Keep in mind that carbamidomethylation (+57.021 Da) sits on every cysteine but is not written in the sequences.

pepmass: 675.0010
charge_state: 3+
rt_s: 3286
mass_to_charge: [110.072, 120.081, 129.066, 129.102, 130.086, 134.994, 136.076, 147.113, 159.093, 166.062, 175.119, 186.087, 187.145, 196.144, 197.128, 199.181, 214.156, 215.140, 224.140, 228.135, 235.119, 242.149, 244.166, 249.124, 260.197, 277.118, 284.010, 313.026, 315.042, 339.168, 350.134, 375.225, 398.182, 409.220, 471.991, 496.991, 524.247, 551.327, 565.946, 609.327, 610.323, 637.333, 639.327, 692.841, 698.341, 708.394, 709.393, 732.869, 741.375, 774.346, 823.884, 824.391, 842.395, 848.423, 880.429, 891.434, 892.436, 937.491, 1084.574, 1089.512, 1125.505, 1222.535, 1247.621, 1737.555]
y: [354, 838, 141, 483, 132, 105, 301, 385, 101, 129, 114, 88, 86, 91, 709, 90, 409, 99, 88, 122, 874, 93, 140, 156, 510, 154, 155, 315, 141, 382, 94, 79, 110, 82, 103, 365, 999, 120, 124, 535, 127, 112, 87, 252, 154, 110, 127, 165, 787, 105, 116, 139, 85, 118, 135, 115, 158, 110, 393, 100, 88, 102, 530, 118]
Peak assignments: 147.113: y1, 260.197: y2, 375.225: y3, 609.327: y5, 708.394: y6, 937.491: y8, 1084.574: y9, 1247.621: y10, 692.841: y11++, 741.375: y12++, 891.434: y15++, 242.149: b2, 129.102: y1-H2O, 130.086: y1-NH3, 732.869: y12-NH3++, 224.140: b2-H2O, 339.168: b3-NH3, 409.220: b4-H2O, 524.247: b5-H2O, 214.156: a2, 186.087: NA internal, 228.135: IN internal, 235.119: PH internal, 249.124: FT internal, 350.134: FSD internal, 398.182: PHY internal, 110.072: imm(H), 120.081: imm(F), 136.076: imm(Y)
Ranked matches:
#1 QINADPHYFTQVFSDLK, probability 99%
Mods: none | Chemical formula: C93H135N23O28 | Calculated mass: 2021.9847 Da | Precursor mass error: -1.7 ppm | Explained intensity: 65% | Cleavages seen: 11 of 16 | Protein's organism: Homo sapiens

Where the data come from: The sample is from Homo sapiens. MS/MS fragmentation: HCD.